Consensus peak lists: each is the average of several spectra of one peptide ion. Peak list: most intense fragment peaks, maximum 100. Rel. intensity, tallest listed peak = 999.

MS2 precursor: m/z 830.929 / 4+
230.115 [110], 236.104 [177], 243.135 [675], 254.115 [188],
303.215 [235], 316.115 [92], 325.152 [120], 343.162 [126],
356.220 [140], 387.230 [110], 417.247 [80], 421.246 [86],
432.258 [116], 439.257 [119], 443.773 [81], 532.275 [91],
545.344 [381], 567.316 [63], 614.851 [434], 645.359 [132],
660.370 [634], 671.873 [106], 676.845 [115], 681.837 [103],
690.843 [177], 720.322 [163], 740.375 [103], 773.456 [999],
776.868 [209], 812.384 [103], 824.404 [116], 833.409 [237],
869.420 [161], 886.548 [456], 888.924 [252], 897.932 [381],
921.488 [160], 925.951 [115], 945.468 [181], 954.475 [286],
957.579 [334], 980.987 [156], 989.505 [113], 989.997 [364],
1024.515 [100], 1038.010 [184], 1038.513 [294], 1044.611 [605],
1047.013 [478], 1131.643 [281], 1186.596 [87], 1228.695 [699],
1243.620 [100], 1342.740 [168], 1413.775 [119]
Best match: ELLTQMGHLYGHVADELANPSSAILDIERK, probability 99%
Elemental formula: C145H234N40O47S
Intensity explained: 85%
Residues whose order the peaks leave open: E1-L2, T4-Y10, A14-D15, R29-K30
Fragment ions:
int(TQ) 230.12
b2 243.14
y2 303.22
int(ADE) 316.12
int(PSSA) 343.16
b3 356.22
y6^2 387.23
y3 432.26
b4-H2O 439.26
y7^2 443.77
y4 545.34
b5-H2O 567.32
y11^2 614.85
y5 660.37
y12^2 671.87
b12-H2O^2 681.84
b12^2 690.84
b13^2 740.38
y6 773.46
b15-H2O^2 824.40
b15^2 833.41
y7 886.55
b16-H2O^2 888.92
b16^2 897.93
y17^2 921.49
b17-H2O^2 945.47
b17^2 954.48
y8 957.58
b18-H2O^2 980.99
b18^2 990.00
b19-H2O^2 1038.01
b19-H2O^2 13C 1038.51
y9 1044.61
b19^2 1047.01
y10 1131.64
b10 1186.60
y11 1228.70
b11 1243.62
y12 1342.74
y13 1413.78

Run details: Sampled organism(s): Escherichia coli. These are HCD spectra.